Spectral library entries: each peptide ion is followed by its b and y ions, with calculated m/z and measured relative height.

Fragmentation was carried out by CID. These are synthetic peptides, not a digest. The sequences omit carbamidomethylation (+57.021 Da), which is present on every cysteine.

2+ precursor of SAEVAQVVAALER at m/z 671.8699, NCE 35
(288.119 16) <b3>
(304.162 27) <y2>
(387.187 19) <b4>
(417.246 54) <y3>
(443.261 4) <y8²⁺>
(458.225 23) <b5>
(488.283 100) <y4>
(528.314 7) <y10²⁺>
(559.320 93) <y5>
(586.283 21) <b6>
(592.835 27) <y11²⁺>
(628.354 9) <y12²⁺>
(658.388 96) <y6>
(685.352 45) <b7>
(757.457 53) <y7>
(784.420 53) <b8>
(855.457 75) <b9>
(885.515 70) <y8>
(926.494 41) <b10>
(956.552 70) <y9>
(1039.578 33) <b11>
(1055.621 22) <y10>
(1168.621 11) <b12>
(1184.663 3) <y11>

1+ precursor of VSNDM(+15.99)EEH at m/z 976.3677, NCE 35
(285.119 6) <y2>
(414.162 9) <y3>
(416.178 1) <b4>
(561.197 36) <y4>
(563.213 4) <b5>
(676.224 23) <y5>
(692.256 21) <b6>
(790.267 41) <y6>
(821.298 100) <b7>
(877.299 27) <y7>

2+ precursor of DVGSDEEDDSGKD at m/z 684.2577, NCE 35
(215.103 8) <b2>
(262.140 5) <y2>
(272.124 6) <b3>
(319.161 7) <y3>
(359.156 8) <b4>
(406.193 18) <y4>
(474.183 6) <b5>
(505.183 1) <y9²⁺>
(521.220 11) <y5>
(577.210 71) <y11²⁺>
(603.226 16) <b6>
(617.739 48) <b12²⁺>
(626.744 31) <y12²⁺>
(636.247 30) <y6>
(732.268 14) <b7>
(765.290 18) <y7>
(847.295 13) <b8>
(894.332 18) <y8>
(962.322 13) <b9>
(1009.359 27) <y9>
(1049.354 13) <b10>
(1096.391 12) <y10>
(1106.376 17) <b11>
(1153.413 100) <y11>

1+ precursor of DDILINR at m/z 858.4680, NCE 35
(344.145 6) <b3>
(457.229 5) <b4>
(515.330 2) <y4>
(570.313 2) <b5>
(628.414 100) <y5>
(743.441 38) <y6>

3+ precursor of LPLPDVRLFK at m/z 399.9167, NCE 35
(211.144 3) <b2>
(324.228 4) <b3>
(331.721 100) <y5²⁺>
(437.761 6) <y7²⁺>
(494.303 15) <y8²⁺>
(526.319 2) <b9²⁺>
(536.308 33) <b5>
(542.829 26) <y9²⁺>

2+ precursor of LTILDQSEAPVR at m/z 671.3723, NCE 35
(215.139 4) <b2>
(274.187 1) <y2>
(328.223 11) <b3>
(329.680 2) <y6²⁺>
(371.240 88) <y3>
(441.307 16) <b4>
(442.277 67) <y4>
(451.222 1) <y8²⁺>
(507.764 3) <y9²⁺>
(556.334 20) <b5>
(564.306 51) <y10²⁺>
(571.320 27) <y5>
(614.830 8) <y11²⁺>
(658.352 44) <y6>
(684.393 8) <b6>
(771.425 9) <b7>
(786.410 36) <y7>
(900.467 25) <b8>
(901.437 100) <y8>
(971.504 38) <b9>
(1014.521 50) <y9>
(1127.605 18) <y10>
(1167.626 12) <b11>

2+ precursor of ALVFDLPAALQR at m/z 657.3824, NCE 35
(185.128 1) <b2>
(284.197 30) <b3>
(303.178 15) <y2>
(384.740 2) <y7²⁺>
(416.262 25) <y3>
(431.265 14) <b4>
(487.299 18) <y4>
(515.788 12) <y9²⁺>
(546.292 42) <b5>
(558.336 10) <y5>
(565.322 69) <y10²⁺>
(621.864 6) <y11²⁺>
(756.429 3) <b7>
(768.473 53) <y7>
(827.466 7) <b8>
(883.500 76) <y8>
(898.503 19) <b9>
(1011.587 15) <b10>
(1030.568 100) <y9>
(1129.636 14) <y10>
(1139.646 9) <b11>

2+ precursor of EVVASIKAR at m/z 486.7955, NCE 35
(175.119 5) <y1>
(229.118 23) <b2>
(246.156 11) <y2>
(287.687 9) <y5²⁺>
(323.206 19) <y6²⁺>
(328.187 10) <b3>
(364.221 7) <b7²⁺>
(372.740 100) <y7²⁺>
(374.251 24) <y3>
(399.224 5) <b4>
(422.274 15) <y8²⁺>
(574.367 51) <y5>
(645.404 64) <y6>
(727.435 1) <b7>
(744.473 49) <y7>
(798.472 4) <b8>